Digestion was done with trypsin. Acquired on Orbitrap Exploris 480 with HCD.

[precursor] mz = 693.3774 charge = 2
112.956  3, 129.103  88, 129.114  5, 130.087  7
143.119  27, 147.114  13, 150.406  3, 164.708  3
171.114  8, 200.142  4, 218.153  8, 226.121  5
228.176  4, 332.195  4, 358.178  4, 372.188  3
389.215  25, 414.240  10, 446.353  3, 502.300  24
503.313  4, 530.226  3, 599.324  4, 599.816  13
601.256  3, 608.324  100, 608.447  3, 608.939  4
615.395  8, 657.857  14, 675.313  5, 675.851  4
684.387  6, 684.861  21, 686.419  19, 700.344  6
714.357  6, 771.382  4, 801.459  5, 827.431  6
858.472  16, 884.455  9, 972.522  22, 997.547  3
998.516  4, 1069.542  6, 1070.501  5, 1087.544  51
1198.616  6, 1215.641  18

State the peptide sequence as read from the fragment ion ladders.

A neutral mass of 1384.740 Da follows from the precursor at m/z 693.3774 with charge 2+.

y series read C-terminus first; origin at water plus a proton (19.018):
y1 147.114: +128.096 = K
y2 218.153: +71.039 = A
y3 332.195: +114.042 = N
y4 389.215: +57.020 = G
y5 502.300: +113.085 = L/I
y6 615.395: +113.095 = L/I
y7 686.419: +71.024 = A
y8 801.459: +115.040 = D
y9 858.472: +57.013 = G
y10 972.522: +114.050 = N
y11 1087.544: +115.022 = D
y12 1215.641: +128.097 = K
Last y -> MH+ (whole peptide): 170.11 = perhaps A + V, or G + L/I (order unknown)

b series, read from the N-terminus, starting from a proton (1.007):
b2 171.114: +170.107 = perhaps A + V, or G + L/I (order unknown)
b4 414.240: +243.126 = perhaps D + K, or R + S (order unknown)
b? 771.382: +357.142 = a gap of unknown composition
b? 884.455: +113.073 = L/I
b? 997.547: +113.092 = L/I

Combined: [170.107 Da]KDNGDALLGNAK. These steps give only the mass of each gap. Mass does not tell L from I, so L stands for either.

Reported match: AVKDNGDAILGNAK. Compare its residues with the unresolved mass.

AV weighs 170.106, for the gap of 170.107.
Whole peptide: calculated 1384.731 Da, measured 1384.740.

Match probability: 99%
Fragment assignments:
ion	m/z
y1	147.114
y2	218.153
y3	332.195
y4	389.215
y5	502.300
y6	615.395
y7	686.419
y8	801.459
y9	858.472
y10	972.522
y11	1087.544
y12	1215.641
y12²⁺	608.324
y13²⁺	657.857
b2	171.114
b4	414.240
b8	771.382
b9	884.455
b10	997.547
y1-H2O	129.103
y1-NH3	130.087
y2-H2O	200.142
y4-NH3	372.188
y11-H2O	1069.542
y11-NH3	1070.501
y12-NH3	1198.616
y12-H2O²⁺	599.324
y12-NH3²⁺	599.816
a2	143.119
p-NH3²⁺	684.861